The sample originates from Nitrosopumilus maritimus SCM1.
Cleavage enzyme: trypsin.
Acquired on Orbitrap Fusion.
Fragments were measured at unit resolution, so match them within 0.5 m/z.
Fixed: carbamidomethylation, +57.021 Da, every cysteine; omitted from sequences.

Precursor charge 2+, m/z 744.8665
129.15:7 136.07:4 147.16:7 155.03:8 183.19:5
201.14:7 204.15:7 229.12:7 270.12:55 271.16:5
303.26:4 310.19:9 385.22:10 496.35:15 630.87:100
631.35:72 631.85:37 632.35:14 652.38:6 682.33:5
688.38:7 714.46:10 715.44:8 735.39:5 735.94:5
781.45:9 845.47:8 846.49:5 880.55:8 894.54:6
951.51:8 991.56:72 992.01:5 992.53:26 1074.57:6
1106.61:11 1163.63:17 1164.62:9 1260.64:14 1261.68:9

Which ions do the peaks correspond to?
y1-18 129.15; imm. Y 136.07; y1 147.16; a2 201.14; b2 229.12; y2 310.19; y8^2 496.35; y11^2 630.87; y5 652.38; y12^2 688.38; parent-18^2 735.94; y6 781.45; y7 894.54; y8 991.56; y9 1106.61; y10 1163.63; y10 M+1 1164.62; y11 1260.64; y11 M+1 1261.68

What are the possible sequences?
IDPGDPIEENVYK (0.99)

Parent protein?
Glutamine synthetase (Nmar_1771, A9A3W7), residues 399 to 411.